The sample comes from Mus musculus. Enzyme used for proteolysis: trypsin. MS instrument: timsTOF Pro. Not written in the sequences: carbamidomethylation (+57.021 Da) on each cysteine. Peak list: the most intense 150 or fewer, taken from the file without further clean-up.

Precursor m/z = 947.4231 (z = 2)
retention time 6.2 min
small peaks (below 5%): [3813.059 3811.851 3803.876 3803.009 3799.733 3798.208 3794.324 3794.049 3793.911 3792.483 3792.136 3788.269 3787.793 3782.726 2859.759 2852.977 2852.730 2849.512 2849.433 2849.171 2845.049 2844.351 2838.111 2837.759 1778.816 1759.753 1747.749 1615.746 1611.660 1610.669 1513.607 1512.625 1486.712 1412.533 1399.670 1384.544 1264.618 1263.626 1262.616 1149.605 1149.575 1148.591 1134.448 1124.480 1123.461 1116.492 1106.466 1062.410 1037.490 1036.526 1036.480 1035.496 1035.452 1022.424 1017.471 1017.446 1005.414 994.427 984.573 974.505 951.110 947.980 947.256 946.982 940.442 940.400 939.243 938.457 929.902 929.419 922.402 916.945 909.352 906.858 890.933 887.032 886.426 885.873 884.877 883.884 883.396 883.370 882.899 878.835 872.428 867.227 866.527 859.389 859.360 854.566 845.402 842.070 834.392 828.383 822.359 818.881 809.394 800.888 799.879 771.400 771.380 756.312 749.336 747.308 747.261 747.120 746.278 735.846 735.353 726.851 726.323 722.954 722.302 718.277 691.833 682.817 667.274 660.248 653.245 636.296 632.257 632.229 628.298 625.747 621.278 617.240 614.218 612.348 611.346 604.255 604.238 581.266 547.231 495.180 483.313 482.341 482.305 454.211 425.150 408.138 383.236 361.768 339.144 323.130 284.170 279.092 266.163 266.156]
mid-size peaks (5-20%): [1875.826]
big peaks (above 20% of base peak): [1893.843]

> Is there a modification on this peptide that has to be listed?
No, nothing to report.

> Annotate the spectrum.
1893.843 -> precursor+, 1747.749 -> b14+, 1486.712 -> y12+, 859.360 -> b7+, 1778.816 -> y14+, 1399.670 -> y11+, 746.278 -> b6+, 1022.424 -> b8+, 1035.496 -> y8+, 872.428 -> y7+, 632.229 -> b5+, 1615.746 -> y13+, 383.236 -> y3+, 284.170 -> y2+, 604.238 -> a5+, 771.380 -> y6+, 1148.591 -> y9+, 994.427 -> a8+, 1412.533 -> b11+, 1262.616 -> y10+, 1005.414 -> b8-NH3+, 614.218 -> b5-H2O+, 718.277 -> a6+, 1611.660 -> b13+ 13C, 408.138 -> b3+, 756.312 -> b12++, 482.305 -> y4+, 1263.626 -> y10+ 13C, 495.180 -> b4+, 1610.669 -> b13+, 266.163 -> y2-H2O+, 611.346 -> y5+, 691.833 -> y11-NH3++, 735.353 -> y12-NH3++, 1123.461 -> b9+, 1017.471 -> y8-H2O+, 747.308 -> b12-H2O++, 1384.544 -> a11+, 799.879 -> y13-NH3++

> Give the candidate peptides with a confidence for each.
DYESHNLYTCEVVHK
Estimated probability: 99%
Next best: none found